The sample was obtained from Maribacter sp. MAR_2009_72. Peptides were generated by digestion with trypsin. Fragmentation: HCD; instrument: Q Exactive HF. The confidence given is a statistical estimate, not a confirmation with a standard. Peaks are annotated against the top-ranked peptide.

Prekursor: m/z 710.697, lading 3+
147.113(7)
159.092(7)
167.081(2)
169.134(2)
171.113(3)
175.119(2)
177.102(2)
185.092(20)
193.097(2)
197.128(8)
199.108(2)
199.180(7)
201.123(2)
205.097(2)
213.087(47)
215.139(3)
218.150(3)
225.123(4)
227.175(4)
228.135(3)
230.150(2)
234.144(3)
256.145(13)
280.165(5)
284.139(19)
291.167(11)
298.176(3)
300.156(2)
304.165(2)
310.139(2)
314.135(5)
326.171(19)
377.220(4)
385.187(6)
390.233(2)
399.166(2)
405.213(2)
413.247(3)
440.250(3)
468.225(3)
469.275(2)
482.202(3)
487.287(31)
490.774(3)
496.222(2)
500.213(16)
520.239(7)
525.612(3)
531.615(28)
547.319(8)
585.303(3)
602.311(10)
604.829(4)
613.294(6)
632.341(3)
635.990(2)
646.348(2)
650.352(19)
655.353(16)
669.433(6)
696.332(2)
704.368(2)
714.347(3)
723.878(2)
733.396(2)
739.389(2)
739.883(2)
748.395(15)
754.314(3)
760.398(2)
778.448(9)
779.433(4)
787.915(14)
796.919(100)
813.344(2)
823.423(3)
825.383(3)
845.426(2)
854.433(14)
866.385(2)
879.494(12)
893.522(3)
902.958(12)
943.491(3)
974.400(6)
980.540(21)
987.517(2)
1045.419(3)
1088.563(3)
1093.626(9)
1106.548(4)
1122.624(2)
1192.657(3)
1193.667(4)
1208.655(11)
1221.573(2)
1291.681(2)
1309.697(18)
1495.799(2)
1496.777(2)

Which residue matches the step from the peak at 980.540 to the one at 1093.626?
The gap is 113.086, which matches leucine or isoleucine (L/I), residue mass 113.084.

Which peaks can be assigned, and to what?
{"y1": 147.113, "y2": 234.144, "y3": 291.167, "y4": 390.233, "y5": 487.287, "y6": 650.352, "y7": 778.448, "y8": 879.494, "y8(2+)": 440.250, "y9": 980.540, "y9(2+)": 490.774, "y10": 1093.626, "y10(2+)": 547.319, "y11": 1208.655, "y11(2+)": 604.829, "y12": 1309.697, "y12(2+)": 655.353, "y13(2+)": 748.395, "y14(2+)": 796.919, "y15(2+)": 854.433, "y16(2+)": 902.958, "y16(3+)": 602.311, "y17(3+)": 635.990, "b2": 225.123, "b3": 326.171, "y5-H2O": 469.275, "y6-H2O": 632.341, "y12-H2O": 1291.681, "y12-H2O(2+)": 646.348, "y13-H2O(2+)": 739.389, "y13-NH3(2+)": 739.883, "y14-H2O(2+)": 787.915, "y15-H2O(2+)": 845.426, "b4-H2O": 405.213, "b5-H2O": 520.239, "a2": 197.128, "a3": 298.176, "int. TP-CO": 171.113, "int. PD-CO": 185.092, "int. TP": 199.108, "int. PD": 213.087, "int. LT": 215.139, "int. TK": 230.150, "int. PW-CO": 256.145, "int. PW": 284.139, "int. PDP": 310.139, "int. TPD": 314.135, "int. PWT": 385.187, "int. DPW": 399.166, "int. PDPW": 496.222, "int. DPWT": 500.213, "int. PWTDI": 613.294, "int. PWTDIT": 714.347, "Imm-W": 159.092}

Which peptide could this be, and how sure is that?
[Gln->pyro-Glu]-QLTPDPWTDITTKYPVGSK (high)